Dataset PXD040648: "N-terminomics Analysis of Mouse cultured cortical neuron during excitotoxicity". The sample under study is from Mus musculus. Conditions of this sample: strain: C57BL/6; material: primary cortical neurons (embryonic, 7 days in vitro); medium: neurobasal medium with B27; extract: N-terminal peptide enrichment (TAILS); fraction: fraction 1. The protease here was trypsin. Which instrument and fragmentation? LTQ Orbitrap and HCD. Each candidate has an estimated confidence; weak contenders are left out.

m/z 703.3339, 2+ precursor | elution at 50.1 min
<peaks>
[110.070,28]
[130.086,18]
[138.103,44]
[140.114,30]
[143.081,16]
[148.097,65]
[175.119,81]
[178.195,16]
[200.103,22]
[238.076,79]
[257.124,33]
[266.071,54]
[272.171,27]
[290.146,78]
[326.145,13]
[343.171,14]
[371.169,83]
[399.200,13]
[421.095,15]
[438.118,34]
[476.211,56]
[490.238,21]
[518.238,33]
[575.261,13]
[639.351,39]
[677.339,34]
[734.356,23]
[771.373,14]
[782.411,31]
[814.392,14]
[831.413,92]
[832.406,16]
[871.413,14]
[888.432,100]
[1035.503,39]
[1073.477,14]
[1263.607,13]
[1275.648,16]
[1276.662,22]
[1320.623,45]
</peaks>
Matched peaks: 175.119 = y(1); 677.339 = y(6); 734.356 = y(7); 831.413 = y(8); 888.432 = y(9); 1035.503 = y(10); 1263.607 = y(13); 1320.623 = y(14); 143.081 = b(2); 200.103 = b(3); 257.124 = b(4); 371.169 = b(5); 518.238 = b(6); 575.261 = b(7); 814.392 = y(8)-NH3; 871.413 = y(9)-NH3; 343.171 = a(5); 490.238 = a(6)
Top candidate: (+28.03)-GGGGNFGPGPGSNFR
Match confidence: 90%
Other possibilities: none
Modified residues: dimethylation on the N-terminus | Molecular formula: C61H88N20O19 | Bonds covered: 10 of 14 | Source protein: Heterogeneous nuclear ribonucleoproteins A2/B1 (Hnrnpa2b1, O88569) | Organism: Mus musculus | Order not shown by the fragments: P10-F14